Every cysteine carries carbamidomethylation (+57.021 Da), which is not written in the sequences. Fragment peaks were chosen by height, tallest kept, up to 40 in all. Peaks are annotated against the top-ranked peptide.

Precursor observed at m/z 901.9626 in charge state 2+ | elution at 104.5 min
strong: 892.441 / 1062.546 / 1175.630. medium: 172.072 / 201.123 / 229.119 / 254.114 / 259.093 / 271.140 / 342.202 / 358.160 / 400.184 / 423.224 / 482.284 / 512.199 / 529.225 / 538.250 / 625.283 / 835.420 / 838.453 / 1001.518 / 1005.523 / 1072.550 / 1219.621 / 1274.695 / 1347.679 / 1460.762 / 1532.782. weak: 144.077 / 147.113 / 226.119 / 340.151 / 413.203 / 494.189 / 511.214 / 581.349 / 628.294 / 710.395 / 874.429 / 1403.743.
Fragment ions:
* 147.113 = y1
* 423.224 = y3
* 538.250 = y4
* 625.283 = y5
* 835.420 = y7
* 892.441 = y8
* 1005.523 = y9
* 1062.546 = y10
* 1175.630 = y11
* 1274.695 = y12
* 1403.743 = y13
* 1532.782 = y14
* 172.072 = b2
* 271.140 = b3
* 400.184 = b4
* 529.225 = b5
* 628.294 = b6
* 874.429 = y8-H2O
* 254.114 = b3-NH3
* 511.214 = b5-H2O
* 512.199 = b5-NH3
* 144.077 = a2
* 201.123 = int(LS)
* 229.119 = int(VE)
* 259.093 = int(EE)
* 340.151 = int(VEE-H2O)
* 342.202 = int(EVL)
* 358.160 = int(VEE)
* 413.203 = int(PLSD)
Peptide: NGVEEVLGLGPLSDFEK
Match probability: 99%
Mods: none; Calculated mass: 1801.9098 Da; Precursor error: +0.5 ppm; Share of listed intensity explained: 81%; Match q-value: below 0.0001; Source protein: Malate dehydrogenase (KK1_014685, A0A151SWU6); Measured neutral mass: 1801.911 Da; Order not fixed by the main ion series: N1-G2, P11-L12, F15-E16

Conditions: The sample was taken from Cajanus cajan. Proteolysis: trypsin. The data come from Q Exactive HF.